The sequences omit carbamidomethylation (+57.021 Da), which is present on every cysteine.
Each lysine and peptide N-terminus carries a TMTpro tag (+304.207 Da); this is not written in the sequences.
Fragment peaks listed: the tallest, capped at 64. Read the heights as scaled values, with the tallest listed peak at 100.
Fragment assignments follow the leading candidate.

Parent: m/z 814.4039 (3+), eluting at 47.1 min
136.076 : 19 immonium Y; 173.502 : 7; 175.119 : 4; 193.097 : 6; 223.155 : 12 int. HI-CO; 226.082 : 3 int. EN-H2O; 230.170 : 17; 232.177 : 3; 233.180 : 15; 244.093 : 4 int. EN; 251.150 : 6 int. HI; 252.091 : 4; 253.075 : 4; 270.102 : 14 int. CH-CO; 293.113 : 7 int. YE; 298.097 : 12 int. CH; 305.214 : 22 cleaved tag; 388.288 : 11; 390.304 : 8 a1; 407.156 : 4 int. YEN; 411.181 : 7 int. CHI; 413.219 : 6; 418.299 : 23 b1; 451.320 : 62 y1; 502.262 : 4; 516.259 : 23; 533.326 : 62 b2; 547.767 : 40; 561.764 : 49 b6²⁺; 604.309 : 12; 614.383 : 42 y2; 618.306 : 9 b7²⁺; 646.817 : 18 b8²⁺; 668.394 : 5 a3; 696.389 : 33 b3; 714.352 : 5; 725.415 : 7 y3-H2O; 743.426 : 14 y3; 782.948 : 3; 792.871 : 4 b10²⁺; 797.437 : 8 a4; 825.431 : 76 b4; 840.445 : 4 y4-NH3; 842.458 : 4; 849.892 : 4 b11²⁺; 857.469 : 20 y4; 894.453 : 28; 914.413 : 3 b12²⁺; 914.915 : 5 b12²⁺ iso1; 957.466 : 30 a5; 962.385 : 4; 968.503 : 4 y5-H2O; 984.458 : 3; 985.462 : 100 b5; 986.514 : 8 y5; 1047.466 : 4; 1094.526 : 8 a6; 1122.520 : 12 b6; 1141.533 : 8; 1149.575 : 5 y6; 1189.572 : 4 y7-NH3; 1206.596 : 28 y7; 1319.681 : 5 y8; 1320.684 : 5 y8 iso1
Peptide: LDYECHIGYENEYK
Assignment confidence: 99%
Close rivals: nothing close
Modifications: only the fixed ones
Chemical formula: C97[13C]14H163N21[15N]4O34S
Explained intensity: 78%
Cleavages seen: 13 of 13
Protein match: Complement factor H (Cfh, Q91YB6)
Organism: Rattus norvegicus
Neutral mass: 2440.190 Da
Order not fixed by the main ion series: none

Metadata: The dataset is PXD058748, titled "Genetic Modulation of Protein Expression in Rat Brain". In terms of species, the sample is from Rattus norvegicus. Sample details: material: whole brain. Peptides were produced with trypsin as the protease. The instrument in this experiment was Orbitrap Fusion; ions were fragmented by HCD.